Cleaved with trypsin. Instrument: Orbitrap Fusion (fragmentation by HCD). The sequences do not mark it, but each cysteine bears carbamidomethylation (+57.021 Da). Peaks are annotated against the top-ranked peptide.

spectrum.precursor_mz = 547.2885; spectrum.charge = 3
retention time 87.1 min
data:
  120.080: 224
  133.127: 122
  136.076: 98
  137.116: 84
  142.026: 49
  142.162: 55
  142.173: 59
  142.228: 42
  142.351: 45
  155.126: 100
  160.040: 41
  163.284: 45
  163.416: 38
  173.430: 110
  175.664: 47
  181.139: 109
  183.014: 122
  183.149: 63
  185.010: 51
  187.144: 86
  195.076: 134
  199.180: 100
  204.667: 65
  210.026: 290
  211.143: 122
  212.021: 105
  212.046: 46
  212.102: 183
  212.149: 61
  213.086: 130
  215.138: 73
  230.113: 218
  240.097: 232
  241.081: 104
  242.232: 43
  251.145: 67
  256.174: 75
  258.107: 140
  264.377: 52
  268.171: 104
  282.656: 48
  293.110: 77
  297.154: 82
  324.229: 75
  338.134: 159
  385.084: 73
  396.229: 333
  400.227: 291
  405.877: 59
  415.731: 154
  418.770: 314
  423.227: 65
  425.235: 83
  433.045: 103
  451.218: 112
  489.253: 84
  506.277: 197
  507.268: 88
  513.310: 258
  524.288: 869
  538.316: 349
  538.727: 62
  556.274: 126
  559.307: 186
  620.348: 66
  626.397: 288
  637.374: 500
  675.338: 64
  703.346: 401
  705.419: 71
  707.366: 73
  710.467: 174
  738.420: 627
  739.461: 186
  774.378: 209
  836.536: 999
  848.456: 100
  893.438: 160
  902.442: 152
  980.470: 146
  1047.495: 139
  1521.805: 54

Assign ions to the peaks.
181.139: y1 +R(+6), 268.171: y2 +S, 396.229: y3 +Q, 524.288: y4 +Q, 637.374: y5 +L, 738.420: y6 +T, 405.877: y10+++, 425.235: b3 +K(+4)YE, 556.274: b4 +M, 703.346: b5 +F, 774.378: b6 +A, 902.442: b7 +Q, 251.145: y2-NH3, 506.277: y4-H2O, 507.268: y4-NH3, 620.348: y5-NH3, 848.456: y7-H2O, 120.080: imm F, 136.076: imm Y

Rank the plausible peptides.
K(+4)YEMFAQTLQQSR(+6)
Chance of being right: 99%